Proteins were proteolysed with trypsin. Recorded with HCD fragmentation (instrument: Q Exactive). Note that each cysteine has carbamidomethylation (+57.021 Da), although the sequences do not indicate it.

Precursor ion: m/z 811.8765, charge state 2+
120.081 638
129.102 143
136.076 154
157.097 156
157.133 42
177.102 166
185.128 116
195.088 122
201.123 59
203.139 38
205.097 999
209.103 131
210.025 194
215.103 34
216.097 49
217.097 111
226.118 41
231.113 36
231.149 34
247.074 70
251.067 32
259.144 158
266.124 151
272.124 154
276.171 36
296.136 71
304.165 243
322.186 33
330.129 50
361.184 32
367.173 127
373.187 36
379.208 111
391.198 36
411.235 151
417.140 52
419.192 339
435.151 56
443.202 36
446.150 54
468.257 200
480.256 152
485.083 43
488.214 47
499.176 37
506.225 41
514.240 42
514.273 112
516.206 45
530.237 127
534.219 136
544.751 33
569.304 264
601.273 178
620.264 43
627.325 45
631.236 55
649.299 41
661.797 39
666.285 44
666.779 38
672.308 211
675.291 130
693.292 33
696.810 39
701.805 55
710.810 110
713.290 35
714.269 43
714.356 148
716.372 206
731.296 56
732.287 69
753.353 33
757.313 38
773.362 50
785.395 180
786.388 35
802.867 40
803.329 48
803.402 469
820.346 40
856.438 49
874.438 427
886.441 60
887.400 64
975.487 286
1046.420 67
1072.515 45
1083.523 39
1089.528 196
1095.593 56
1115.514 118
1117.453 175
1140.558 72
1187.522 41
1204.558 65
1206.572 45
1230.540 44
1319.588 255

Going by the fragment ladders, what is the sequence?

Given a precursor m/z of 811.8765 and a charge of 2+, the neutral mass equals 1621.738 Da.

The y ions, taken from the C-terminus, build up from water plus a proton (19.018):
y2 203.139: +184.121 = a gap that fits A + L/I (order open)
y4 411.235: +208.096 = a gap that fits A + H (order open)
y5 468.257: +57.022 = G
y6 569.304: +101.047 = T
y7 716.372: +147.068 = F
y8 803.402: +87.030 = S
y9 874.438: +71.036 = A
y10 975.487: +101.049 = T
y11 1089.528: +114.041 = N
y12 1204.558: +115.030 = D
y13 1319.588: +115.030 = D
End of the y ladder to MH+: 303.16 = a gap that fits F + R (order open)

Here is the b series, read from the N-terminus and starting from a proton (1.007):
b2 205.097: +204.090 = a gap that fits F + G (order open)
b3 304.165: +99.068 = V
b4 419.192: +115.027 = D
b5 534.219: +115.027 = D
b(n) 820.346: +286.127 = a gap of unknown composition

Reading, N- to C-terminus: [204.090 Da]VDDNTASFTG[208.096 Da][184.121 Da] (unresolved stretches are given as masses).

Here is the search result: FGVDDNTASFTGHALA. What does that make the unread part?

- FG: calculated 204.090, observed 204.090
- HA: calculated 208.096, observed 208.096
- LA: calculated 184.121, observed 184.121
Whole peptide: calculated 1621.737 Da, measured 1621.738.

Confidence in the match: 99%
Marked peaks: {"imm F": 120.081, "GV-CO internal": 129.102, "GV internal": 157.097, "a_2": 177.102, "y_2-H2O": 185.128, "GH internal": 195.088, "y_2": 203.139, "b_2": 205.097, "HA internal": 209.103, "VD internal": 215.103, "NT internal": 216.097, "GHA internal": 266.124, "GVD internal": 272.124, "a_3": 276.171, "TGH internal": 296.136, "b_3": 304.165, "HAL internal": 322.186, "VDD internal": 330.129, "TGHA internal": 367.173, "GHAL internal": 379.208, "a_4": 391.198, "y_4": 411.235, "b_4": 419.192, "FTGH internal": 443.202, "DDNT internal": 446.150, "y_5": 468.257, "a_5": 506.225, "b_5-H2O": 516.206, "b_5": 534.219, "y_6": 569.304, "b_6-NH3": 631.236, "b_13-H2O²⁺": 666.285, "b_13-NH3²⁺": 666.779, "b_13²⁺": 675.291, "b_14-H2O²⁺": 701.805, "b_14²⁺": 710.810, "y_7": 716.372, "b_7-H2O": 731.296, "b_7-NH3": 732.287, "y_8-H2O": 785.395, "prec-H2O²⁺": 802.867, "y_8": 803.402, "b_8": 820.346, "y_9-H2O": 856.438, "y_9": 874.438, "y_10": 975.487, "y_11-NH3": 1072.515, "y_11": 1089.528, "y_12-NH3": 1187.522, "y_12": 1204.558, "y_13": 1319.588}